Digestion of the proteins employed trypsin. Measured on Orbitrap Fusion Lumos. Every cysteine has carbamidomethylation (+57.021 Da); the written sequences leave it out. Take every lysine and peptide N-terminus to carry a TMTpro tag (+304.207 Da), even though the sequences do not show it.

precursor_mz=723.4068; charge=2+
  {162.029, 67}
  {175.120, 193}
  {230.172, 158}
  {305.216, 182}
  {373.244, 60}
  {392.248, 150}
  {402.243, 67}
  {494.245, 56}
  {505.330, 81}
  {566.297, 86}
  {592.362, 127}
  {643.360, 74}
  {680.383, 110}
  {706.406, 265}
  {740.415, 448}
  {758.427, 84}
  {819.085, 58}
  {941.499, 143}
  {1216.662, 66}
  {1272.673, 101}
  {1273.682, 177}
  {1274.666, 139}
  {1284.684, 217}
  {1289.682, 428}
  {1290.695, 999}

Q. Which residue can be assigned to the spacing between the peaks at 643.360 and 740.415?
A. Spacing 97.055 -> proline (P), residue mass 97.053.

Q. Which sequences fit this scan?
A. SISNPPGSNLR, 0.99

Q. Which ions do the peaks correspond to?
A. y1 = 175.120; y3 = 402.243; y6 = 643.360; y7 = 740.415; b1 = 392.248; b2 = 505.330; b3 = 592.362; b4 = 706.406; int. PPGSNL = 566.297; tag ion = 305.216

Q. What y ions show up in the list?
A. y1, y3, y6 and y7.

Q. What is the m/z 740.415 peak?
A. The identity of the m/z 740.415 peak is y7: the last 7 residues (PPGSNLR), charge 1+.

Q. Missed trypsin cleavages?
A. No site was missed.